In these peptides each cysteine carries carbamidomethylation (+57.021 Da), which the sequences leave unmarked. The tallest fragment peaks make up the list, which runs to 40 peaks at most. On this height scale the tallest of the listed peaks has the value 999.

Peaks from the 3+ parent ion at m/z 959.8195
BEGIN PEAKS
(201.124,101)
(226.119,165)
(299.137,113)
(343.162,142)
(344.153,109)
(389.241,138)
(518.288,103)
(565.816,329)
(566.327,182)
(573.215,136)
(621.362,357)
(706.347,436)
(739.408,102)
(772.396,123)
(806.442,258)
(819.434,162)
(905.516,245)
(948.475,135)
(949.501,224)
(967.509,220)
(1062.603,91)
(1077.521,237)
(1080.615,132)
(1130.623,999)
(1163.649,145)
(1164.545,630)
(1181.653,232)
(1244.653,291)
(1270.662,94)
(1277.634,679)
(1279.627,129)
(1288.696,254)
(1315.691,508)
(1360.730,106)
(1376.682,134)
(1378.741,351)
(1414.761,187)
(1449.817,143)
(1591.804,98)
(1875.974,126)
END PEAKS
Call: K[+100.0160]AMLQDIATLTGGTVISEEIGMELEK, probability 0.40
Peaks accounted for: y(3) = 389.24, y(4) = 518.29, y(6) = 706.35, y(7) = 819.43, y(8) = 948.48, y(9) = 1077.52, y(10) = 1164.55, y(11) = 1277.63, y(12) = 1376.68, y(15) = 1591.80, a(1) = 201.12

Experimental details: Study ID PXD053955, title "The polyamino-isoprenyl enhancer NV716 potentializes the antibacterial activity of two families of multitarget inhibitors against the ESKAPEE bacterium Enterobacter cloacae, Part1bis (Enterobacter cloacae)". Biological source: Enterobacter cloacae. The study tests whether the membrane-permeabilizing enhancer NV716 lets oxadiazolone (OX) and cyclipostin/cyclophostin (CyC) inhibitors act on Enterobacter cloacae. It identifies their protein targets by click-chemistry activity-based protein profiling. Cultures were treated with alkyne probes iBPyneOX or CyC32yne plus NV716, or DMSO plus NV716 as the control. Biotin-clicked proteins were enriched on streptavidin and compared by label-free quantification. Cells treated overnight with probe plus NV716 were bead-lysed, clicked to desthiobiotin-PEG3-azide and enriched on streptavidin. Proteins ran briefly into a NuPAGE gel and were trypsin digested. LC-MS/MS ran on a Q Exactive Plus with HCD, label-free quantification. The sample: strain: ATCC 23355; material: cell lysate; extract: streptavidin enrichment of click-labelled proteins. The protease here was trypsin. Analysis was carried out on Q Exactive Plus. These are deconvoluted peaks, so an ion of higher charge, the precursor included, can appear at its 1+ m/z.